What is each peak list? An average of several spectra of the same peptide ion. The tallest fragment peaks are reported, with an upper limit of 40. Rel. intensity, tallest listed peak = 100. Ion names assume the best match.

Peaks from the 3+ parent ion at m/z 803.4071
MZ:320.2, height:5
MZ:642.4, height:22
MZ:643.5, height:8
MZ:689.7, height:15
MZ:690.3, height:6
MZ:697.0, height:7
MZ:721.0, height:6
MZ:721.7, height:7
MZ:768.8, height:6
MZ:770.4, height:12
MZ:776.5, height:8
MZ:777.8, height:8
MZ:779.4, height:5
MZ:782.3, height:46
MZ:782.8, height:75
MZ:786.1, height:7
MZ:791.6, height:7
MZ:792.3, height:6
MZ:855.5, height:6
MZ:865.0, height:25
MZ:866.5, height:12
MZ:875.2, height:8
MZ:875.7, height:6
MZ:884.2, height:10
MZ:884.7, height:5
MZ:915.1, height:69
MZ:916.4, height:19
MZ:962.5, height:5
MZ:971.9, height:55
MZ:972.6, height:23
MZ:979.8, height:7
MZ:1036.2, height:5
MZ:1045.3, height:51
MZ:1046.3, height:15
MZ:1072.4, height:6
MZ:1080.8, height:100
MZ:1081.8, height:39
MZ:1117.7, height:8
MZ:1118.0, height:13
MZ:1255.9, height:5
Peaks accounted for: 642.4 [y6] | 779.4 [y7 +H] | 866.5 [y8 +S] | 1255.9 [y11 +YLL] | 770.4 [y13 2+ +FH] | 915.1 [y16 2+ +TST] | 971.9 [y17 2+ +L] | 1045.3 [y18 2+ +F] | 1080.8 [y19 2+ +A] | 721.0 [y19 3+] | 320.2 [b3 +TM(ox)A] | 884.2 [b15 2+] | 1118.0 [b20 2+] | 855.5 [y15-H2O 2+] | 1036.2 [y18-H2O 2+] | 643.5 [y6 iso1]
Possible peptides:
1. TM(ox)AFLTSTFHYLLSHPAIADR (confidence 0.99)
Monoisotopic mass: 2407.1995 Da
Matched intensity: 51%
Source protein: ATP-dependent RNA helicase RhlB (rhlB, P0A8J8)
Location: 60-80
Species: Escherichia coli
Order not shown by the fragments: T1-M2, T6-T8, F9-H10, Y11-L13, P16-D20

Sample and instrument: The origin of the sample is Escherichia coli. The data were collected using CID fragmentation. Low-resolution MS/MS; allow 0.5 m/z on fragment masses.